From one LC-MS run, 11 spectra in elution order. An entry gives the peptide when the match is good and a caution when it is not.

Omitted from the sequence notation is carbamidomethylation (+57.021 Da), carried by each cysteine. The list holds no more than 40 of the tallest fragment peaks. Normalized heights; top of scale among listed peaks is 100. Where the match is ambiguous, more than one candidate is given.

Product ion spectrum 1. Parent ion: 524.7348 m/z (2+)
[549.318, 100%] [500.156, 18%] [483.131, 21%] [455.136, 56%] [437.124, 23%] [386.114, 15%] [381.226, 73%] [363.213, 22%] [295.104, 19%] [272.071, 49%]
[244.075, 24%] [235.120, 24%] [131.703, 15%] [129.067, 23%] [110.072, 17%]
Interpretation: (-17.03)-QCNNPAPHK [99%]
Mods: cyclisation to pyroglutamate on the N-terminus
Calculated monoisotopic mass: 1047.4556 Da
Peak labels:
549.318 y5
381.226 y3
272.071 b2
235.120 int PH
244.075 a2
363.213 y3-18
483.131 b4-17
500.156 b4
110.072 immonium H
386.114 b3

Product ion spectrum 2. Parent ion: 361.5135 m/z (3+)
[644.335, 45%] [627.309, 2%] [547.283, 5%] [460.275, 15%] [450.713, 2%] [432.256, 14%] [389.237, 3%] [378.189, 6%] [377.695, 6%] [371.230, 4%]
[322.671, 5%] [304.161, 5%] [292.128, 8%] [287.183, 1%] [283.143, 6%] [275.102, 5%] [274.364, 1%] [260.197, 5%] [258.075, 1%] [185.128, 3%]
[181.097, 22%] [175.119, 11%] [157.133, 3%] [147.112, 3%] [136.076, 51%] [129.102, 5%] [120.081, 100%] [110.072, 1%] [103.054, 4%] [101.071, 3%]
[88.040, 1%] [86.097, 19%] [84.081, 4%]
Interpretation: FYQPDKER [99%]
Mods: none
Calculated monoisotopic mass: 1081.5193 Da
Peak labels:
120.081 immonium F
136.076 immonium Y
644.335 y5
432.256 y3
175.119 y1
292.128 int YQ
283.143 a2
378.189 y6-17^2
377.695 y6-18^2
547.283 y4
322.671 y5^2
304.161 y2
84.081 immonium K-17
101.071 immonium Q
627.309 y5-17
88.040 immonium D

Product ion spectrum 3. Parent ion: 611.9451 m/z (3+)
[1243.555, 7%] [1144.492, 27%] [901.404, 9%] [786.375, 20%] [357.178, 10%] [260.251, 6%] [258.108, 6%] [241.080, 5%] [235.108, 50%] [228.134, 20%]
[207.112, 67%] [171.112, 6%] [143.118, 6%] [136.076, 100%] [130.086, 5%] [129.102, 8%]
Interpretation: YAVQEVDQDHEQGTSK [90%]
Mods: none
Calculated monoisotopic mass: 1832.8177 Da
From protein: Plasmodium RESA N-terminal domain-containing protein (PBANKA_1229000, A0A509AMG6)
Peak labels:
136.076 immonium Y
207.112 a2
235.108 b2
1144.492 y10
786.375 y7
228.134 int VQ
357.178 int VQE
901.404 y8
129.102 y1-18
1243.555 y11
143.118 int AV-28
258.108 int QE
171.112 int AV
130.086 y1-17

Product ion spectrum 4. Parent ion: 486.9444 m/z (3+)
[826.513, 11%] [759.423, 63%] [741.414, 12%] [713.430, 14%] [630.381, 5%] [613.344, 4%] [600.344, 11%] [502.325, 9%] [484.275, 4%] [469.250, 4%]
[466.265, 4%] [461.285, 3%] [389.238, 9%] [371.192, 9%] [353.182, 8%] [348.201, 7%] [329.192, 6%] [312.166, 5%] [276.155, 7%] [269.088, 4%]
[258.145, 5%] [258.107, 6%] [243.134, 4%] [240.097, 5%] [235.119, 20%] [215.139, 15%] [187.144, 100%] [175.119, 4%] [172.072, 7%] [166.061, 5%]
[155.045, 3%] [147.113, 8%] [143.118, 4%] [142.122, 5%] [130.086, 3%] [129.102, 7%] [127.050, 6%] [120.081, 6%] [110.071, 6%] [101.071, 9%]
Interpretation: GNNIPHIIIGTPGR [90%]
Mods: none
Calculated monoisotopic mass: 1457.8103 Da
From protein: RNA helicase (PBANKA_0306800, A0A509AEV0)
Peak labels:
713.430 y7
826.513 y8
600.344 y6
172.072 b2
329.192 y3
110.071 immonium H
312.166 y3-17
469.250 y5-18
269.088 b3-17
175.119 y1
155.045 b2-17

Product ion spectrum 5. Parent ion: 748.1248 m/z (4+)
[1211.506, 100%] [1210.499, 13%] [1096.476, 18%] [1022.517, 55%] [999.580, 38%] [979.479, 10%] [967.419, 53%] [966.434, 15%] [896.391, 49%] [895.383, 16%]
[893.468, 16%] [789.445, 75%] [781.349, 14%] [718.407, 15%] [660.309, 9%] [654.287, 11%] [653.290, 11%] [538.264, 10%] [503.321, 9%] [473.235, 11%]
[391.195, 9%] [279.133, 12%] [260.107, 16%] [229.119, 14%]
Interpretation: MQTTIKENVDNLHTSM(+15.99)MPLATNLKDK [30%]; alternatively MQTTIKENVDNLHTSMM(+15.99)PLATNLKDK [30%]
The doubt is over which residue is modified.
Peak labels under the best match:
789.445 y7
1022.517 y18^2
999.580 y9
260.107 b2
718.407 y6
503.321 y4

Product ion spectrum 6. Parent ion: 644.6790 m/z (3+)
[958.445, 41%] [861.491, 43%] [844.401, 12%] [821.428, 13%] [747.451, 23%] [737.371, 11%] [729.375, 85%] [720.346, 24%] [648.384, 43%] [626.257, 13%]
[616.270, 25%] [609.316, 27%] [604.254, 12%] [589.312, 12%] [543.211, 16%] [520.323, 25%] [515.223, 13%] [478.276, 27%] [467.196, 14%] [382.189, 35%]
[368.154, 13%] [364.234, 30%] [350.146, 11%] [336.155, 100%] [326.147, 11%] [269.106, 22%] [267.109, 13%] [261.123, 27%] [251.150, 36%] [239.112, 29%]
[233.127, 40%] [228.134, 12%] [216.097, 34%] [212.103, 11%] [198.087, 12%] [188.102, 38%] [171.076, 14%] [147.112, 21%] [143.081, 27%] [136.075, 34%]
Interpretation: LHLGVQVNINDPNELEK [99%]
Mods: none
Calculated monoisotopic mass: 1931.0112 Da
From protein: T-complex protein 1 subunit alpha (PBANKA_0916200, A0A509AI32)
Peak labels:
729.375 y6
648.384 b6
861.491 b8
958.445 y8
251.150 b2
364.234 b3
520.323 b5
747.451 b7
147.112 y1
844.401 y7

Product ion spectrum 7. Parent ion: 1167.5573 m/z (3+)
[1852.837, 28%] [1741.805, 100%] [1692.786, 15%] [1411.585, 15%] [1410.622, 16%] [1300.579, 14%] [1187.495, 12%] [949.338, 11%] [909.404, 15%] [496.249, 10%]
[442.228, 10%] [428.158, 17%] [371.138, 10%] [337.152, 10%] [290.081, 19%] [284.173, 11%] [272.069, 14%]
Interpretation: ECVGFGASQEVVVGLVQPSSAVLYDYYSPDHK [60%]
Peak labels:
1741.805 y15
1852.837 y16-17
290.081 b2
428.158 b4-18
909.404 y7
1300.579 y10
272.069 b2-18
1187.495 y9
284.173 y2
442.228 int PSSAV
371.138 b3-18
496.249 y4

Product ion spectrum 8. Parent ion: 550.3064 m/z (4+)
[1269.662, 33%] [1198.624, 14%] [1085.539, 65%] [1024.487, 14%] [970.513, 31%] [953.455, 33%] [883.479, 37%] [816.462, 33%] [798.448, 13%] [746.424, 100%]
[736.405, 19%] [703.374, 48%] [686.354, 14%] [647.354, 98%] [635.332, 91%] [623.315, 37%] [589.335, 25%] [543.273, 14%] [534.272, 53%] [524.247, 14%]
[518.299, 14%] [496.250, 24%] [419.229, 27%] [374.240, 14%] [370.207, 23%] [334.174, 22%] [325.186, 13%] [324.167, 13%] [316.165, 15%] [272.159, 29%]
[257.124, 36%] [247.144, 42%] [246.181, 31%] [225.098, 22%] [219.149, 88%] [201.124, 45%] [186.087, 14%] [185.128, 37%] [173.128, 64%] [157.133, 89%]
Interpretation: VFSLAANLIAIDSHVLCGAVK [99%]
Mods: only the fixed ones
Calculated monoisotopic mass: 2197.1929 Da
Peak labels:
746.424 y7
647.354 y6
635.332 y12^2
157.133 int LA-28
219.149 a2
1085.539 y10
173.128 int SL-28
534.272 y5
703.374 b7
201.124 int SL
247.144 b2
185.128 int LA
883.479 y8
257.124 int AAN
816.462 b8
1269.662 y12
970.513 y9
246.181 y2
272.159 int SLA
419.229 int FSLA
589.335 b6
370.207 int LAAN
225.098 int SH
334.174 b3
316.165 b3-18
543.273 y10^2
518.299 b5
1198.624 y11
686.354 b7-17
186.087 int AN
374.240 y4
798.448 b8-18
324.167 int SHV

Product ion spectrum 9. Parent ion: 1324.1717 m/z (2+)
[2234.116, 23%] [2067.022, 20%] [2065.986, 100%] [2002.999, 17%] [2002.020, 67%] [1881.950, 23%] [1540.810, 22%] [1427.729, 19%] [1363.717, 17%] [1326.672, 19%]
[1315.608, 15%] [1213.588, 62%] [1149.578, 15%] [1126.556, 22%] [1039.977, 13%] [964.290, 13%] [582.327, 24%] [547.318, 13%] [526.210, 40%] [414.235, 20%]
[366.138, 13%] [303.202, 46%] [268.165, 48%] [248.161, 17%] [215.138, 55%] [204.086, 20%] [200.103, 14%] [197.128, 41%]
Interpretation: LTAQPAPSPEDLTLSMSTIM(+15.99)WLTK [75%]; alternatively LTAQPAPSPEDLTLSM(+15.99)STIMWLTK [15%]
The doubt is over which residue is modified.
Peak labels under the best match:
2065.986 y18
2002.020 y18-64
1213.588 y10
215.138 b2
268.165 b3-18
197.128 b2-18
526.210 int PSPED
582.327 b6
1881.950 y16
2234.116 y20
1540.810 y13
1126.556 y9
414.235 b4
1427.729 y12
1326.672 y11
248.161 y2
200.103 int AQ
547.318 y4

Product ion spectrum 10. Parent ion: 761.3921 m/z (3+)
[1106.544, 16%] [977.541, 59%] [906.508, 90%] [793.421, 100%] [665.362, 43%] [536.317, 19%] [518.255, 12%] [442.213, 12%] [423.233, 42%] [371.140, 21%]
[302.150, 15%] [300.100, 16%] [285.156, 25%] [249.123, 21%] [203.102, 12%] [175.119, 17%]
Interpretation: GLNMAATFLGNNTAIQELFTR [90%]
Mods: none
Calculated monoisotopic mass: 2281.1525 Da
Peak labels:
793.421 y6
906.508 y7
977.541 y8
665.362 y5
423.233 y3
285.156 b3
249.123 int TF
536.317 y4
175.119 y1

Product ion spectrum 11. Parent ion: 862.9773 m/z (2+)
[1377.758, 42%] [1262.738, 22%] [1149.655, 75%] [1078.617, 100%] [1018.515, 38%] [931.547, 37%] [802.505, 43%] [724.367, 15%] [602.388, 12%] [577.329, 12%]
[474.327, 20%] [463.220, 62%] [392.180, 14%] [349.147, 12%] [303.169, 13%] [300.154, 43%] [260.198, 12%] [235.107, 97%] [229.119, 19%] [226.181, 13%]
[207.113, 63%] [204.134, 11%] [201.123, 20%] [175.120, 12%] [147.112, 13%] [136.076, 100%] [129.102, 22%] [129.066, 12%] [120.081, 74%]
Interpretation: YAIDLAFESLQTILK [99%]
Mods: none
Calculated monoisotopic mass: 1723.9396 Da
From protein: T-complex protein 1 subunit theta, putative (PBANKA_0310900, A0A509AF03)
Peak labels:
136.076 immonium Y
1078.617 y9
235.107 b2
1149.655 y10
120.081 immonium F
207.113 a2
463.220 b4
300.154 int AID
802.505 y7
1377.758 y12
931.547 y8
1262.738 y11
129.102 y1-18
201.123 int SL
474.327 y4
229.119 int ID
147.112 y1
602.388 y5
260.198 y2

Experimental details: enzyme=trypsin. Measurements were performed with Q Exactive Plus as the instrument.